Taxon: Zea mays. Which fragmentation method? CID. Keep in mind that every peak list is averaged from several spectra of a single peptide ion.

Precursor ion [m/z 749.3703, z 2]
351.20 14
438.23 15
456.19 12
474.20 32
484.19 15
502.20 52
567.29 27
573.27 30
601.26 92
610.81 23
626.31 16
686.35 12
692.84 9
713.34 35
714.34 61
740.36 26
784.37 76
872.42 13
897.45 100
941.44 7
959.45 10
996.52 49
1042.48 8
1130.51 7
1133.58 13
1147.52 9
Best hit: GGYSHVIASSTSFGK (prob. 99%)
Mods: none; Formula: C66H100N18O22; Theoretical neutral mass: 1496.7260 Da; Share of listed intensity explained: 96%; Residues the ladder does not order: G1-Y3, F13-K15
Identified fragments:
m/z 351.20: y3
m/z 438.23: y4
m/z 474.20: a5
m/z 484.19: b5-H2O
m/z 502.20: b5
m/z 567.29: y11++
m/z 573.27: a6
m/z 601.26: b6
m/z 610.81: y12++
m/z 626.31: y6
m/z 686.35: a7
m/z 713.34: y7
m/z 714.34: b7
m/z 740.36: parent-H2O++
m/z 784.37: y8
m/z 872.42: b9
m/z 897.45: y9
m/z 941.44: b10-H2O
m/z 959.45: b10
m/z 996.52: y10
m/z 1042.48: b11-H2O
m/z 1133.58: y11
m/z 1147.52: b12